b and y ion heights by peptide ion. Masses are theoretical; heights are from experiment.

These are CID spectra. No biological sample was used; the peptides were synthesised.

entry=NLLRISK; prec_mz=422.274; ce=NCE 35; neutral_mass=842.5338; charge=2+
|m/z|Intensity [%]|assignment|
|:-:|:-:|:-:|
|616.414|100|y5|
|697.436|22|b6|
|503.330|19|y4|
|365.253|17|y6^2+|
|228.134|15|b2|
|610.404|12|b5|
|234.145|7|y2|
|341.218|7|b3|
|497.319|7|b4|
|147.113|6|y1|
|347.229|5|y3|
|729.498|4|y6|
|308.711|3|y5^2+|
|349.221|1|b6^2+|
//

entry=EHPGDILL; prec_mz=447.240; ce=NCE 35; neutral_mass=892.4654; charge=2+
|m/z|Intensity [%]|assignment|
|:-:|:-:|:-:|
|762.378|100|b7|
|381.693|67|b7^2+|
|649.294|30|b6|
|132.102|17|y1|
|245.186|16|y2|
|627.371|6|y6|
|267.109|4|b2|
|358.270|4|y3|
|536.210|3|b5|
|764.430|1|y7|
//

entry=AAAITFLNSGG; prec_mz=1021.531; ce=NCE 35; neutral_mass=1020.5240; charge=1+
|m/z|Intensity [%]|assignment|
|:-:|:-:|:-:|
|946.499|100|b10|
|889.478|80|b9|
|688.403|53|b7|
|575.319|33|b6|
|802.446|27|b8|
|695.336|21|y7|
|594.288|20|y6|
|808.420|10|y8|
|879.457|10|y9|
|428.250|3|b5|
|447.220|3|y5|
|950.494|3|y10|
|327.203|1|b4|
|334.136|1|y4|
//

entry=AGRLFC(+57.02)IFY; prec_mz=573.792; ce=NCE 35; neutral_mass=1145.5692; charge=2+
|m/z|Intensity [%]|assignment|
|:-:|:-:|:-:|
|483.255|100|b8^2+|
|818.434|62|b7|
|329.150|38|y2|
|965.503|31|b8|
|545.319|15|b5|
|705.350|12|b6|
|409.721|11|b7^2+|
|182.081|9|y1|
|602.264|6|y4|
|442.234|3|y3|
|285.167|2|b3|
|353.179|2|b6^2+|
|398.251|2|b4|
|749.333|1|y5|
//

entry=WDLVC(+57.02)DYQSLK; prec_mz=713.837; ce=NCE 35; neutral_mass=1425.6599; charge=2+
|m/z|Intensity [%]|assignment|
|:-:|:-:|:-:|
|913.408|100|y7|
|1012.477|38|y8|
|415.198|29|b3|
|1125.561|28|y9|
|302.114|22|b2|
|514.266|17|b4|
|753.378|15|y6|
|347.229|11|y3|
|638.351|10|y5|
|475.287|7|y4|
|563.284|7|y9^2+|
|1080.446|6|b8|
|674.297|4|b5|
|789.324|4|b6|
|1240.588|4|y10|
|1280.562|3|b10|
|260.197|2|y2|
|457.208|2|y7^2+|
|952.387|2|b7|
|1167.478|1|b9|
//

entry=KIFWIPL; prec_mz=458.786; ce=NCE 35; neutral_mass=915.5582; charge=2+
|m/z|Intensity [%]|assignment|
|:-:|:-:|:-:|
|688.418|100|b5|
|229.155|83|y2|
|342.239|12|y3|
|393.239|12|b6^2+|
|575.334|12|b4|
|389.255|5|b3|
|675.386|4|y5|
|528.318|3|y4|
|242.186|2|b2|
//

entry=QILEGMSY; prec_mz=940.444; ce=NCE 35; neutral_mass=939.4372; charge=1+
|m/z|Intensity [%]|assignment|
|:-:|:-:|:-:|
|672.339|100|b6|
|699.302|95|y6|
|759.371|89|b7|
|586.218|38|y5|
|541.298|26|b5|
|484.277|25|b4|
|355.234|14|b3|
|457.175|6|y4|
|400.154|4|y3|
|269.113|2|y2|
|812.386|2|y7|
//

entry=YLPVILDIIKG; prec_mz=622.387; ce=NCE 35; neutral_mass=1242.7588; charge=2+
|m/z|Intensity [%]|assignment|
|:-:|:-:|:-:|
|484.313|100|y9^2+|
|967.619|40|y9|
|277.155|9|b2|
|1040.639|8|b9|
|699.444|7|b6|
|771.497|6|y7|
|586.360|4|b5|
|658.413|4|y6|
|545.329|3|y5|
|584.871|3|b10^2+|
|204.134|2|y2|
|927.555|2|b8|
|473.276|1|b4|
|814.471|1|b7|
|870.566|1|y8|
//

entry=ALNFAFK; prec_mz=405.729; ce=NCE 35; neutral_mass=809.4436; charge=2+
|m/z|Intensity [%]|assignment|
|:-:|:-:|:-:|
|626.330|100|y5|
|185.128|27|b2|
|512.287|12|y4|
|294.181|6|y2|
|365.218|6|y3|
|299.171|5|b3|
|370.211|5|y6^2+|
|517.277|3|b5|
|664.345|3|b6|
|739.414|3|y6|
|147.113|2|y1|
|313.668|2|y5^2+|
|446.240|2|b4|
//

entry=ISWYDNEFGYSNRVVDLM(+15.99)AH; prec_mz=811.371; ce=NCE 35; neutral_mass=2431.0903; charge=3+
|m/z|Intensity [%]|assignment|
|:-:|:-:|:-:|
|1023.455|100|y17^2+|
|941.923|80|y16^2+|
|1116.494|71|y18^2+|
|1160.010|43|y19^2+|
|884.410|41|y15^2+|
|689.333|38|y12^2+|
|762.867|38|y13^2+|
|579.290|17|y10^2+|
|487.233|13|y4|
|827.388|13|y14^2+|
|779.336|12|b6|
|973.439|11|b16^2+|
|701.329|9|y6|
|660.822|8|y11^2+|
|665.293|8|b5|
|908.378|8|b7|
|866.392|7|b14^2+|
|915.926|5|b15^2+|
|535.774|4|y9^2+|
|550.266|4|b4|
|602.260|4|y5|
|1029.981|4|b17^2+|
|387.203|3|b3|
|800.397|3|y7|
|1055.447|3|b8|
|1070.541|3|y9|
|1103.499|3|b18^2+|
|1275.532|3|b10|
//

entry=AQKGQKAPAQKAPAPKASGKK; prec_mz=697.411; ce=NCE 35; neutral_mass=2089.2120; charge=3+
|m/z|Intensity [%]|assignment|
|:-:|:-:|:-:|
|883.536|100|y9|
|604.349|94|b12^2+|
|882.018|66|y18^2+|
|568.830|58|b11^2+|
|954.573|36|y10|
|946.065|28|y19^2+|
|477.790|16|y10^2+|
|605.867|15|y12^2+|
|725.430|15|y15^2+|
|715.446|12|y7|
|789.478|12|y16^2+|
|504.783|11|b10^2+|
|513.278|11|b5|
|880.500|9|b9|
|641.373|8|b6|
|1008.559|8|b10|
|688.394|7|b14^2+|
|800.968|7|b16^2+|
|809.463|7|b8|
|652.875|6|b13^2+|
|689.912|6|y14^2+|
|786.483|5|y8|
|853.507|5|y17^2+|
|972.560|5|b20^2+|
|1010.095|5|y20^2+|
|1082.668|5|y11|
|1136.653|5|b11|
|442.272|4|y9^2+|
|541.838|4|y11^2+|
|712.410|4|b7|
|440.754|3|b9^2+|
|490.298|3|y5|
|328.198|2|b3|
|385.219|2|b4|
|1207.691|2|b12|
|257.143|1|b5^2+|
|419.261|1|y4|
|1378.817|1|y14|
//

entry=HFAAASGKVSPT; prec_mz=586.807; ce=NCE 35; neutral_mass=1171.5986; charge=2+
|m/z|Intensity [%]|assignment|
|:-:|:-:|:-:|
|888.479|100|y10|
|285.135|70|b2|
|956.495|43|b10|
|817.441|31|y9|
|217.118|25|y2|
|338.187|23|y7^2+|
|746.404|22|y8|
|675.367|21|y7|
|427.209|19|b4|
|1035.547|19|y11|
|498.246|17|b5|
|869.463|14|b9|
|527.277|13|b11^2+|
|356.172|12|b3|
|304.150|10|y3|
|770.394|9|b8|
|478.751|7|b10^2+|
|518.277|6|y11^2+|
|531.314|3|y5|
|642.299|3|b7|
|435.235|2|b9^2+|
//

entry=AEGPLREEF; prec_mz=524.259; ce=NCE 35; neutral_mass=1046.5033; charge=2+
|m/z|Intensity [%]|assignment|
|:-:|:-:|:-:|
|424.171|100|y3|
|847.431|83|y7|
|441.719|62|b8^2+|
|882.432|47|b8|
|201.087|26|b2|
|166.086|19|y1|
|580.273|16|y4|
|790.409|15|y6|
|624.346|14|b6|
|395.708|13|y6^2+|
|753.389|13|b7|
|488.740|10|y8^2+|
|258.108|7|b3|
|468.245|7|b5|
|295.129|3|y2|
|312.677|2|b6^2+|
|693.357|2|y5|
|377.198|1|b7^2+|
//

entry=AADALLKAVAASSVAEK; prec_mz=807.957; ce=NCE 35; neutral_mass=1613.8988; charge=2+
|m/z|Intensity [%]|assignment|
|:-:|:-:|:-:|
|932.505|100|y10|
|1060.600|65|y11|
|762.399|52|y8|
|861.468|47|y9|
|754.446|40|b8|
|679.406|37|y14^2+|
|691.362|36|y7|
|1173.684|34|y12|
|853.514|29|b9|
|555.314|26|b6|
|620.325|21|y6|
|924.551|21|b10|
|442.230|19|b5|
|736.920|18|y15^2+|
|995.588|15|b11|
|533.293|11|y5|
|1082.620|10|b12|
|466.756|9|y10^2+|
|683.409|9|b7|
|347.193|8|y3|
|734.904|8|b16^2+|
|1268.721|8|b14|
|1468.801|8|b16|
|329.146|7|b4|
|587.346|7|y12^2+|
|772.438|7|y16^2+|
|1286.768|7|y13|
|258.108|6|b3|
|530.803|5|y11^2+|
|643.888|5|y13^2+|
|670.383|5|b15^2+|
|1339.758|5|b15|
|446.261|4|y4|
|276.155|3|y2|
|585.330|3|b13^2+|
|1169.652|3|b13|
|381.703|2|y8^2+|
|427.261|2|b9^2+|
|498.298|2|b11^2+|
|634.864|2|b14^2+|
//